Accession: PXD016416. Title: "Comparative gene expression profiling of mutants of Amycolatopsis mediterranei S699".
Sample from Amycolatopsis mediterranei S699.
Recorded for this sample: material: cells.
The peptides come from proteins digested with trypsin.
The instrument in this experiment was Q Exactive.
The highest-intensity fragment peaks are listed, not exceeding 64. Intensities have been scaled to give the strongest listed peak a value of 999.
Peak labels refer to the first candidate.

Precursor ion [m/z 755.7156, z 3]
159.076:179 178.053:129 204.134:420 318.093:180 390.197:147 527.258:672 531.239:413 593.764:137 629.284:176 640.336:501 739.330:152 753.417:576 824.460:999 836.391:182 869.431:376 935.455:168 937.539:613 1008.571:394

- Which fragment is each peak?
  y2 (204.134); y4 (390.197); y5 (527.258); y6 (640.336); y7 (753.417); y8 (824.460); y9 (937.539); y10 (1008.571); b2 (159.076); b5 (531.239); b9 (869.431); b12++ (593.764); b13++ (629.284); b8-NH3 (739.330); internal SDD (318.093)

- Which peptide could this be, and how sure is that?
  SAEKDPAGLSDDAALALLHADGK, 99%

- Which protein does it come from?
  FO synthase (fbiC, A0A9R0P3F5), residues 478 to 500.

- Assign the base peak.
  For m/z 824.460, the assignment is y8: the last 8 residues (ALLHADGK), charge 1+.